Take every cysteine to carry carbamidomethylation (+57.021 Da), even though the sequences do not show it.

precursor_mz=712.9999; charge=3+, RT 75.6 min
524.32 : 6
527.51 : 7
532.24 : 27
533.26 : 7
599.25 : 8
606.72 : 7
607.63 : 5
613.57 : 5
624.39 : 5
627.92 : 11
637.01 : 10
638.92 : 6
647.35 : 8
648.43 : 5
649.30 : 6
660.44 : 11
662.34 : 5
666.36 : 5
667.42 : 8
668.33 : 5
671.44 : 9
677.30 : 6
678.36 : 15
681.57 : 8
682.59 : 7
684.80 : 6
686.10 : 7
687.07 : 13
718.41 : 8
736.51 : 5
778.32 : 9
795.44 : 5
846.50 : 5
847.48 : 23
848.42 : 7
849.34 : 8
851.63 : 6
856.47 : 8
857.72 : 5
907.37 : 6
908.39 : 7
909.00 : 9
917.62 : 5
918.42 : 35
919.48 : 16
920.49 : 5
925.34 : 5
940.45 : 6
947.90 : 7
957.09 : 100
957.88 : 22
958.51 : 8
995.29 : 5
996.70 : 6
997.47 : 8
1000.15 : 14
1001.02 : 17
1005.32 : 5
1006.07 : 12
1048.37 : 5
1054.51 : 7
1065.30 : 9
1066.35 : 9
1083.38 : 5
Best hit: HSPTEDEESAK[Label:13C(6)15N(2)]AEADAYIR[Label:13C(6)15N(4)] (almost certain, 99%)
Modifications: a heavy SILAC label on K11 and a heavy SILAC label on R19
Formula: C76[13C]12H135N19[15N]6O36
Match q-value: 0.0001
Taxon: Homo sapiens
Peak annotations: 532.24: y4+; 637.01: b12-H2O++; 647.35: y5+; 649.30: b6-H2O+; 671.44: y12++; 718.41: y6+; 778.32: b7-H2O+; 847.48: y7+; 848.42: y7+ isotope; 907.37: b8-H2O+; 918.42: y8+; 919.48: y8+ isotope; 925.34: b8+; 957.09: y17++; 1054.51: y9+; 1083.38: b10+

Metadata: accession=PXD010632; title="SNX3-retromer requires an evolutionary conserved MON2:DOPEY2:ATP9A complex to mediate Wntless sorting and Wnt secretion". The sample was sourced from Homo sapiens. Recorded for this sample: strain: RPE-1; material: cell lysate; extract: GFP nanotrap immunoprecipitation; silac channels: GFP (light), GFP-SNX3 (medium), GFP-SNX12 (heavy). Proteolytic enzyme: trypsin. Instrument = LTQ Orbitrap Velos; fragmentation = CID. MS2 resolution: low (0.5 m/z tolerance).